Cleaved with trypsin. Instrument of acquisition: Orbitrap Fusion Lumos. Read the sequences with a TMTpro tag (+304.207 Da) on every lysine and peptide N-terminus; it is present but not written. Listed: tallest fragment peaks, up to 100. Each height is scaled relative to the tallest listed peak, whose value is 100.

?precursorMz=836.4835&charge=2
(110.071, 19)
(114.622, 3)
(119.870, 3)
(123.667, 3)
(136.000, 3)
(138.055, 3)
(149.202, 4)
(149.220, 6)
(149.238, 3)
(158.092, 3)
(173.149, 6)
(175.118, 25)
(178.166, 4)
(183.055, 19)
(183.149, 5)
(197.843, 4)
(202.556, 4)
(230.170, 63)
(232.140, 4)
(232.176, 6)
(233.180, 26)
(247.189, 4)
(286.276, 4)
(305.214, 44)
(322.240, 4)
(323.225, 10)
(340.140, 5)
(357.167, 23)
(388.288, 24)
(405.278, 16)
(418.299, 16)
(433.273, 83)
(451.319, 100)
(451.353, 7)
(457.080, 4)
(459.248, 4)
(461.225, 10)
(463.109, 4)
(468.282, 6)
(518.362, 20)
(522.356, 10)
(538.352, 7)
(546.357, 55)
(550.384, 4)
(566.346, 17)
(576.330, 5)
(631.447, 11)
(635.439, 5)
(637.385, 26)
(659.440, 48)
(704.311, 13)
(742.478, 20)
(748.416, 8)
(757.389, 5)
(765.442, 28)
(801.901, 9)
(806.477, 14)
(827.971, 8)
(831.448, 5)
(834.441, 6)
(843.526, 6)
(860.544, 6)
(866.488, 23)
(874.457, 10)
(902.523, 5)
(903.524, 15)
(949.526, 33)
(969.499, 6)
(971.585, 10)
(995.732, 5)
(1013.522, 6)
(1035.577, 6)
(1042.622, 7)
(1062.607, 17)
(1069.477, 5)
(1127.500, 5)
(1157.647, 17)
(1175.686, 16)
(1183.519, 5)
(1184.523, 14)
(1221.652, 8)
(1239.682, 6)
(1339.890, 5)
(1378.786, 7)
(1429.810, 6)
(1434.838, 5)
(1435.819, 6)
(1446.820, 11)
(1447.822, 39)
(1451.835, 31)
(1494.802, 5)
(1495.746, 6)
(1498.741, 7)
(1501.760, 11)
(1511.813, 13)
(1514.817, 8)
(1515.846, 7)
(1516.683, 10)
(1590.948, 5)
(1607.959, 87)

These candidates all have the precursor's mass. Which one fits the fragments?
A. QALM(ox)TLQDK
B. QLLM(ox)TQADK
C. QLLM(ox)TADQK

B

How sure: 99%
Peaks accounted for: y1 = 451.319; y2 = 566.346; y3 = 637.385; y4 = 765.442; y5 = 866.488; y6 = 1013.522; y8 = 1239.682; b1 = 433.273; b2 = 546.357; b3 = 659.440; b4 = 806.477; b6 = 1035.577; b8 = 1221.652; y4-NH3 = 748.416; y6-CH4SO = 949.526; y7-CH4SO = 1062.607; b4-CH4SO = 742.478; b5-CH4SO = 843.526; b6-CH4SO = 971.585; b7-CH4SO = 1042.622; b8-CH4SO = 1157.647; a1 = 405.278; a2 = 518.362; a3 = 631.447; parent-NH3²⁺ = 827.971; intact tag = 305.214